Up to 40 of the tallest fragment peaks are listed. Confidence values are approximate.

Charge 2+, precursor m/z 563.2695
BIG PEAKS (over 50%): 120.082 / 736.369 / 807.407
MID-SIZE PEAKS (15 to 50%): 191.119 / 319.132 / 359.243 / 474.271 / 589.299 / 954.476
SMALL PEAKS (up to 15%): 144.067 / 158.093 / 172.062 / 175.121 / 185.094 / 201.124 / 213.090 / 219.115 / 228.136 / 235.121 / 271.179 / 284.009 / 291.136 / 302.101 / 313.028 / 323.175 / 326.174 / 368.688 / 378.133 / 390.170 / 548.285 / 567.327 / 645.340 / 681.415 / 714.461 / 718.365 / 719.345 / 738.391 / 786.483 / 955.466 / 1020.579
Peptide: [+42.0106]-EFAFDDALR - almost certain, 99%
Modifications: acetylation on the N-terminus | Molecular formula: C51H72N12O17 | Calculated monoisotopic mass: 1124.5138 Da | Explained intensity: 91% | Protein: TBC1 domain family member 25 (TBC1D25, Q3MII6) | Residues: 417-425 | Protein's organism: Homo sapiens | Stretches of unproven order: A7-L8
Fragment assignments:
- Imm-F, 120.082
- a1+, 144.067
- y1-NH3+, 158.093
- b1+, 172.062
- y1+, 175.121
- FA-CO internal, 191.119
- FA internal, 219.115
- y2-NH3+, 271.179
- a2+, 291.136
- DDA internal, 302.101
- b2+, 319.132
- y3+, 359.243
- y6++, 368.688
- FDD internal, 378.133
- b3+, 390.170
- y4+, 474.271
- y5+, 589.299
- y6-H2O+, 718.365
- y6-NH3+, 719.345
- y6+, 736.369
- y7+, 807.407
- y8+, 954.476

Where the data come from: The material is from Homo sapiens. The digest was prepared with trypsin. Note that fragmentation was by HCD.